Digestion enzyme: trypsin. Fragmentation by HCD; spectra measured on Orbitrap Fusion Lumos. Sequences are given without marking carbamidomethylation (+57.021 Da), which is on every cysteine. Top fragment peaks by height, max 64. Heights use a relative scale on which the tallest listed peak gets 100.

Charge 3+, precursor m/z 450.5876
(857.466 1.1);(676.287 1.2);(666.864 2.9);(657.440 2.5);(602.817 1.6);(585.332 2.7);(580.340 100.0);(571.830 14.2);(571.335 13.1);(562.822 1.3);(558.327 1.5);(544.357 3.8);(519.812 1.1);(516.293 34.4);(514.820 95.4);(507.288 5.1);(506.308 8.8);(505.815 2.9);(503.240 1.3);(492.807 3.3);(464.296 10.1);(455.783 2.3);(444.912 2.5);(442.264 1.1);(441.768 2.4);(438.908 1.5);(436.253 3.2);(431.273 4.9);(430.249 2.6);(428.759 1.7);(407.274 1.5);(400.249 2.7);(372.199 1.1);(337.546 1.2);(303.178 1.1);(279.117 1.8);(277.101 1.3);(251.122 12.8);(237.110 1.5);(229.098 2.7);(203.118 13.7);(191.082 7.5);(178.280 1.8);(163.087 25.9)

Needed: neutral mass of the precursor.
1348.741 Da, obtained as 3 × (m/z − 1.00728).

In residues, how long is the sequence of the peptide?
10 residues.

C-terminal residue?
Lysine, i.e. K.

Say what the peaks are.
y3 (431.273), y4 (544.357), y5 (657.440), y6++ (407.274), y7++ (464.296), y8++ (514.820), y9++ (580.340), b1 (191.082), y7-NH3++ (455.783), y8-H2O++ (505.815), y8-NH3++ (506.308), y9-H2O++ (571.335), y9-NH3++ (571.830), b5-NH3 (676.287), a1 (163.087), precursor-NH3+++ (444.912), internal TNR (372.199), internal MTNR (503.240)

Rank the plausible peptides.
  [Carbamyl]-FMTNRLLQRK [fairly high]

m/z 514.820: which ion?
Identity of m/z 514.820: y8++ - the last 8 residues (TNRLLQRK), charge 2+.

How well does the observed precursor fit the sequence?
Taking 450.5872 as the calculated m/z, the error equals +0.9 ppm.